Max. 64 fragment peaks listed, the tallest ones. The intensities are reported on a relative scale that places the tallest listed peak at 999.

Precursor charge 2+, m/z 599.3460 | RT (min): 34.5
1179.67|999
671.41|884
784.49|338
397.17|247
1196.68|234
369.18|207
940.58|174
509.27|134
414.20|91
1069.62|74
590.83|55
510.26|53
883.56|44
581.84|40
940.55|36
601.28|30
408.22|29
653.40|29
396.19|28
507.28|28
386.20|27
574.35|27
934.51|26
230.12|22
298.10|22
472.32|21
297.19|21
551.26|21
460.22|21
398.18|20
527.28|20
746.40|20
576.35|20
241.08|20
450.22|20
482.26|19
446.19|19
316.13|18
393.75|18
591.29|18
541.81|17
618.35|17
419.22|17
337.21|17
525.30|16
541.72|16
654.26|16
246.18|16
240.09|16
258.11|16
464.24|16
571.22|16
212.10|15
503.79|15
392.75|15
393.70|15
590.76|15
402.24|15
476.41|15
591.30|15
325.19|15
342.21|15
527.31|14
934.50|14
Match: QEGVLPGGLTVK
Reliability: almost certain
Competing matches: none in contention
Modifications: none | Elemental formula: C53H92N14O17 | Precursor error: +0.8 ppm | Intensity explained: 53% | Observed mass: 1196.677 Da
Fragment annotation:
1179.67|999 ?
671.41|884 y7
784.49|338 y8
397.17|247 b4-NH3
1196.68|234 ?
369.18|207 ?
940.58|174 y10
509.27|134 b5-H2O
414.20|91 b4
1069.62|74 y11
590.83|55 precursor-NH3(2+)
510.26|53 b5-NH3
883.56|44 y9
581.84|40 ?
940.55|36 ?
601.28|30 ?
408.22|29 ?
653.40|29 y7-H2O
396.19|28 b4-H2O
507.28|28 ?
386.20|27 a4
574.35|27 y6
934.51|26 ?
230.12|22 a2
298.10|22 b3-NH3
472.32|21 ?
297.19|21 ?
551.26|21 ?
460.22|21 ?
398.18|20 ?
527.28|20 b5
746.40|20 ?
576.35|20 ?
241.08|20 b2-NH3
450.22|20 ?
482.26|19 ?
446.19|19 ?
316.13|18 ?
393.75|18 ?
591.29|18 ?
541.81|17 ?
618.35|17 ?
419.22|17 ?
337.21|17 ?
525.30|16 int(PGGLTV)
541.72|16 ?
654.26|16 ?
246.18|16 y2
240.09|16 ?
258.11|16 b2
464.24|16 ?
571.22|16 ?
212.10|15 int(PGG)
503.79|15 ?
392.75|15 y8(2+)
393.70|15 ?
590.76|15 ?
402.24|15 ?
476.41|15 ?
591.30|15 ?
325.19|15 int(LPGG)
342.21|15 ?
527.31|14 ?
934.50|14 b10-H2O

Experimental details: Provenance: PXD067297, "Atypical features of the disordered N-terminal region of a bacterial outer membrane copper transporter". Organism: Caulobacter vibrioides NA1000. Experimental condition: strain: NA1000; medium: PYE. Digestion protease: trypsin. Mass spectrometer used: timsTOF Pro.